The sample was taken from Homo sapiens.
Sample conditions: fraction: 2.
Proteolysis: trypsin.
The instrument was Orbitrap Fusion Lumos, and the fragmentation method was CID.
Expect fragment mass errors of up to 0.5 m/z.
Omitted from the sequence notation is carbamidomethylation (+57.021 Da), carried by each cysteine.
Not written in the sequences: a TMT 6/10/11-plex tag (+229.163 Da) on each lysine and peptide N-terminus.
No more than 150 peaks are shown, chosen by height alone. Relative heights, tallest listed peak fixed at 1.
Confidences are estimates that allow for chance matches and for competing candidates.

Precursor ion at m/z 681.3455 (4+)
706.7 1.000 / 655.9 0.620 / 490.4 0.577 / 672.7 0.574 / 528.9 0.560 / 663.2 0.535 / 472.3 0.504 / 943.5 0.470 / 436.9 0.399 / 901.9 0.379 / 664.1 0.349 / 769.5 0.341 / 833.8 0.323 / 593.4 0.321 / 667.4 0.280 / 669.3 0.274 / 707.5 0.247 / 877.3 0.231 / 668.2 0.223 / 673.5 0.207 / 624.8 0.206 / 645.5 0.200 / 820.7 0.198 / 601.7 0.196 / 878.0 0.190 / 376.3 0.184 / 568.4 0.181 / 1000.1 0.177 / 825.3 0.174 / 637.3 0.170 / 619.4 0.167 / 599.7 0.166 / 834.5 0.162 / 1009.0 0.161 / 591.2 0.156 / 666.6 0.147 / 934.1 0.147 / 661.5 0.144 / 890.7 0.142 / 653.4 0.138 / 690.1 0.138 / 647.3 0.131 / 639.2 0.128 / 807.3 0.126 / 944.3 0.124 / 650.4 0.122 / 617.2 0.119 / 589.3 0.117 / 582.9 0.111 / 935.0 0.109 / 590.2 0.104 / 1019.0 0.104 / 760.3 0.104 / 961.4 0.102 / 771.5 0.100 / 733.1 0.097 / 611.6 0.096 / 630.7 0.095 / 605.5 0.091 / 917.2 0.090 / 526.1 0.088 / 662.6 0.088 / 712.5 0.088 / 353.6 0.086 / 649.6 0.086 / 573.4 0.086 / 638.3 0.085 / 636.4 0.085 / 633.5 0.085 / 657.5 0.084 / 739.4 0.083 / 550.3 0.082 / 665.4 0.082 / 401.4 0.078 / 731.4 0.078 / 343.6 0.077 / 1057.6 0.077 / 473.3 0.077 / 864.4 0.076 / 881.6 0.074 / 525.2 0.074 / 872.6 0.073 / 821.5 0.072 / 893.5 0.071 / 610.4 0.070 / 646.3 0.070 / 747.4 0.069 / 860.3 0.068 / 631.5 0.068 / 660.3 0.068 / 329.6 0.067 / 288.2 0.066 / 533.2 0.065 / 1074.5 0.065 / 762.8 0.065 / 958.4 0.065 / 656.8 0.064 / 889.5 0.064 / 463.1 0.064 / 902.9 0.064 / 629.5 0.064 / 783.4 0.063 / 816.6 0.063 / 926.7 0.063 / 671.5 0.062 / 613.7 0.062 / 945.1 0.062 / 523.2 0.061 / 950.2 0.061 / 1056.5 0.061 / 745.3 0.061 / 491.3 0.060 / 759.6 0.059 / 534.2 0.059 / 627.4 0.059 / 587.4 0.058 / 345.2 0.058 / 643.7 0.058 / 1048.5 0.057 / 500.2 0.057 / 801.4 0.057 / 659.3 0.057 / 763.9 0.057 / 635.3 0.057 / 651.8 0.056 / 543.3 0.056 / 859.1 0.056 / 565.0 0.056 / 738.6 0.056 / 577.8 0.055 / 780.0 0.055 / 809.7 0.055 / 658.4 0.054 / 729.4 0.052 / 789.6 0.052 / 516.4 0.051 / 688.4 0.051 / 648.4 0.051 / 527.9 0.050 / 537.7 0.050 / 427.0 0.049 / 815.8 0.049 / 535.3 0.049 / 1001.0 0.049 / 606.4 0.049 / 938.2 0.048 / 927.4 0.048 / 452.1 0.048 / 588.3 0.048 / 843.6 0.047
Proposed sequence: N[Deamidated]NNIDAAIENIENM[Oxidation]LTSENK (confidence 0.35); alternatively NN[Deamidated]NIDAAIENIENM[Oxidation]LTSENK (confidence 0.35); alternatively NNN[Deamidated]IDAAIENIENM[Oxidation]LTSENK (confidence 0.25)
From protein: Leucine-rich PPR motif-containing protein, mitochondrial (LRPPRC, P42704) | Residues: 1190-1209 | Taxon: Homo sapiens | Neutral mass: 2721.353 Da
Peaks accounted for for the leading candidate: b1 345.2; y1 376.3; y2-H2O or b7^2+ 472.3; y2 490.4; y2 isotope 491.3; b3 573.4; y3 619.4; b10^2+ 650.4; y9^2+ 655.9; b11^2+ or y4 706.7; y10^2+ 712.5; y11^2+ 769.5; b12^2+ 771.5; b5 801.4; y12^2+ 833.8; b6 872.6; y13^2+ 890.7; b14^2+ 901.9; b7 943.5; b7 isotope 944.3; y15^2+ 961.4; b16^2+ 1009.0; y16^2+ 1019.0; b8 1056.5